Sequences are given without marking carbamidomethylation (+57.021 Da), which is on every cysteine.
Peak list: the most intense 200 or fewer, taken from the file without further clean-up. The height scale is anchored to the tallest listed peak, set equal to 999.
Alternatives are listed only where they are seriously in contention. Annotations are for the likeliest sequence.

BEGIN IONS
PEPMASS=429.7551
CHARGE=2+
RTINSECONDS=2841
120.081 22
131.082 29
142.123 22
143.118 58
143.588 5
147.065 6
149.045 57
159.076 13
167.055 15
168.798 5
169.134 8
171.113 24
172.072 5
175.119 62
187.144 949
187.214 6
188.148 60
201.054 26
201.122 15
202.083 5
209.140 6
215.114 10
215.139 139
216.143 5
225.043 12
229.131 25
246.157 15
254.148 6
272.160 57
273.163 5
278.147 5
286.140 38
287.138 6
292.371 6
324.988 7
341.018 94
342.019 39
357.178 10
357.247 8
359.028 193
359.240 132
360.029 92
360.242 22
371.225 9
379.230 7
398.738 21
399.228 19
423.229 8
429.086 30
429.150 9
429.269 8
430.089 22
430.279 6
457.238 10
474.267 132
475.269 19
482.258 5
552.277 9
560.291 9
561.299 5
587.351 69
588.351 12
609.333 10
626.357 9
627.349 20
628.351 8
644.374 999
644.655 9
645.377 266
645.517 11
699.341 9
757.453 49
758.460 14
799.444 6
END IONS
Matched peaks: y1 +R at 175.119, y2 +A at 246.157, y3 +I at 359.240, y4 +D at 474.267, y5 +I at 587.351, y6 +G at 644.374, y7 +L at 757.453, y7^2 at 379.230, b2 +TL at 215.139, b3 +G at 272.160, y2-NH3 at 229.131, y4-NH3 at 457.238, y6-H2O at 626.357, y6-NH3 at 627.349, b3-H2O at 254.148, b5-H2O at 482.258, a2 at 187.144, int(LG-CO) at 143.118, int(LG) at 171.113, int(GID) at 286.140, a2 isotope at 188.148, b2 isotope at 216.143, b3 isotope at 273.163, y3 isotope at 360.242, y4 isotope at 475.269, y5 isotope at 588.351, y6-NH3 isotope at 628.351, y6 isotope at 645.377, y7 isotope at 758.460
ID: TLGIDIAR [0.99]
Modified residues: none
Elemental formula: C37H67N11O12
Precursor mass error: -1.7 ppm
Bond coverage: 7 of 7
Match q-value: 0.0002
Protein: DNA, SC020 (AO090020000640, Q2U3S3)
Location: 429-436

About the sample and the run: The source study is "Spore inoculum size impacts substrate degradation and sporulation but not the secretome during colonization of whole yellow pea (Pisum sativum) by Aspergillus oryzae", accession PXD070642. The study's record names Lathyrus oleraceus and Aspergillus oryzae RIB40. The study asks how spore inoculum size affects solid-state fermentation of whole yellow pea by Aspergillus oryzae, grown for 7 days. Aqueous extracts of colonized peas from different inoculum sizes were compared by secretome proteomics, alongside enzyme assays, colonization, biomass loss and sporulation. Recorded for this sample: material: aqueous extract of colonized pea; time: 7 days; medium: whole yellow pea (solid-state fermentation). Peptides were generated by digestion with trypsin. Instrument for these spectra: Orbitrap Exploris 480.